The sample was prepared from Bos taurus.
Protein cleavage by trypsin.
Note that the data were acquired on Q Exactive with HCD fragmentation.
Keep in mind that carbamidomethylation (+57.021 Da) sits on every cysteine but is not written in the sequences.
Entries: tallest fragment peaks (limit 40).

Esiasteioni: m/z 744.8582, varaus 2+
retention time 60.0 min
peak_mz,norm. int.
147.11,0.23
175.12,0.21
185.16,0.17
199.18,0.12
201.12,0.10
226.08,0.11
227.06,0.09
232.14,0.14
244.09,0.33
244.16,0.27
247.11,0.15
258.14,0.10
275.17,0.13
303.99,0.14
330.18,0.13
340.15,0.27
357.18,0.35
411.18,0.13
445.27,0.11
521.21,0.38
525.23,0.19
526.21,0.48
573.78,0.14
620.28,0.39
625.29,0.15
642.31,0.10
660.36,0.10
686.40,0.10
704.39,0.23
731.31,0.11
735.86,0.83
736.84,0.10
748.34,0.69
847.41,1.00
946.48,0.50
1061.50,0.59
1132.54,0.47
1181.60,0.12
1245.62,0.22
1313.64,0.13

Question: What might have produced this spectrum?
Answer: QDLADVVQVCEGR - confident, 99%

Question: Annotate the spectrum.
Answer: 175.12 y1+, 232.14 y2+, 521.21 y4+, 620.28 y5+, 748.34 y6+, 847.41 y7+, 946.48 y8+, 1061.50 y9+, 1132.54 y10+, 1245.62 y11+, 244.09 b2+, 357.18 b3+, 642.31 b6+, 731.31 y6-NH3+, 226.08 b2-H2O+, 227.06 b2-NH3+, 340.15 b3-NH3+, 411.18 b4-NH3+, 525.23 b5-H2O+, 526.21 b5-NH3+, 735.86 precursor-H2O++

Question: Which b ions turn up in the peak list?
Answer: b2, b3 and b6.